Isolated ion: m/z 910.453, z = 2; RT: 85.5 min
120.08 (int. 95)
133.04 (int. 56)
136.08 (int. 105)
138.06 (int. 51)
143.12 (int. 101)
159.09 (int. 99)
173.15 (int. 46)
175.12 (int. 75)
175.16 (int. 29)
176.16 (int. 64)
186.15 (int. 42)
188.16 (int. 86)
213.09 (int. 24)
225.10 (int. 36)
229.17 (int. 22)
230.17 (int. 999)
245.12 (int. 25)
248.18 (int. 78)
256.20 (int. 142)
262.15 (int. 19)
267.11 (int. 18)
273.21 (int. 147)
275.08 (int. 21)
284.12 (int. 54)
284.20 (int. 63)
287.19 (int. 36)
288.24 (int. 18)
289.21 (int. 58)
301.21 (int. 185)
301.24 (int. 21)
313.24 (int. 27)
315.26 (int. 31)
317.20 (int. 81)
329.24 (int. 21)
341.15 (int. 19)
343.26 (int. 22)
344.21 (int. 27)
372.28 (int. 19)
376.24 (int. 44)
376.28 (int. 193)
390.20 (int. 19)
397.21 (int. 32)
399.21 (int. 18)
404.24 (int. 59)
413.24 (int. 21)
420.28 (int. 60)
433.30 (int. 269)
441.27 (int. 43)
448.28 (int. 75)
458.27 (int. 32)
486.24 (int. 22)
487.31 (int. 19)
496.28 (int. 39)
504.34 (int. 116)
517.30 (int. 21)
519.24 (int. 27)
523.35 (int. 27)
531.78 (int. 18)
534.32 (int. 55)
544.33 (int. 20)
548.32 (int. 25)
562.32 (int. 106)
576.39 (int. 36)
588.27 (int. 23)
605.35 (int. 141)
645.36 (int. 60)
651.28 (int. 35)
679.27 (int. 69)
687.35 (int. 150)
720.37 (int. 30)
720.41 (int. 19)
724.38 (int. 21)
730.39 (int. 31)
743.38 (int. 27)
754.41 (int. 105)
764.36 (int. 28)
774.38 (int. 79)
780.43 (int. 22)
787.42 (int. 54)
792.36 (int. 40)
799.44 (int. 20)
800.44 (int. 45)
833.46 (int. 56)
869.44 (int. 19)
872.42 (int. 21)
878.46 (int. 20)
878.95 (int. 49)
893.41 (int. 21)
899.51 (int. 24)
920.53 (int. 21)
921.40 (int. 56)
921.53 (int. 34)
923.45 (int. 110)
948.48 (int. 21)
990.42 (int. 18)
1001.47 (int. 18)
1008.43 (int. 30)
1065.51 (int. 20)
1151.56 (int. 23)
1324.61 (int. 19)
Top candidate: [+229.1629]-AFNM[+15.9949]YDLDGDGK[+229.1629]
Estimated probability: 99%
Modified residues: a TMT 6/10/11-plex tag on the N-terminus, oxidation on M4 and a TMT 6/10/11-plex tag on K12
Monoisotopic mass: 1818.8864 Da
Explained intensity: 46%
Bonds covered: 10 of 11
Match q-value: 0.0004
Taxon: Mus musculus
Observed mass: 1818.891 Da
Peptide ends: one end was not made by the enzyme
Peak assignments: 376.28: y1 +K[+229.1629]; 433.30: y2 +G; 548.32: y3 +D; 605.35: y4 +G; 720.37: y5 +D; 833.46: y6 +L; 948.48: y7 +D; 301.21: b1 +[+229.1629]-A; 448.28: b2 +F; 562.32: b3 +N; 872.42: b5 +M[+15.9949]Y; 645.36: b4-CH4SO; 923.45: b6-CH4SO; 1151.56: b8-CH4SO; 273.21: a1; 420.28: a2; 534.32: a3; 878.46: precursor-CH4SO^2; 120.08: immonium F; 136.08: immonium Y; 230.17: whole tag

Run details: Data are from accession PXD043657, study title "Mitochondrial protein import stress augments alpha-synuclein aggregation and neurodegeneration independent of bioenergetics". organism=Mus musculus. The sample: material: spinal cord, Triton X-100 insoluble fraction; extract: 0.5% Triton X-100 insoluble fraction. Digestion enzyme: trypsin. Data acquired on Orbitrap Fusion Lumos.